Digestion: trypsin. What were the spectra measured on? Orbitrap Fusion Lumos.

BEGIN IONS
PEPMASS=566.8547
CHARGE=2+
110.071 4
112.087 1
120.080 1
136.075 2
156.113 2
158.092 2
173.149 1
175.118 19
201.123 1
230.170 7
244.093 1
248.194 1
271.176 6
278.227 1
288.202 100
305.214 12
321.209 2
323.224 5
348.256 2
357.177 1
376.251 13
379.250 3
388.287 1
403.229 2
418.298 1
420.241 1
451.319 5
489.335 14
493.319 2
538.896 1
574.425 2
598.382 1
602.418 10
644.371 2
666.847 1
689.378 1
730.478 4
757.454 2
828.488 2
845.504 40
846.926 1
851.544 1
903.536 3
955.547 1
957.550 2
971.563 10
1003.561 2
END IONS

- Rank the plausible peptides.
  * (tmtpro)-ALIQDIR: highly likely, 90%
* (tmtpro)-ALLQDLR: less likely, 5%
I/L variants: identical fragment masses.

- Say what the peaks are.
  - y1, 175.118
- y2, 288.202
- y3, 403.229
- y5, 644.371
- y6, 757.454
- b1, 376.251
- b2, 489.335
- b3, 602.418
- b4, 730.478
- b5, 845.504
- y1-NH3, 158.092
- y2-NH3, 271.176
- a1, 348.256
- a3, 574.425
- QD internal, 244.093
- IQD internal, 357.177
- R-NH3 immonium, 112.087
- intact tag, 305.214

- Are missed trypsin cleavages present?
  No, none.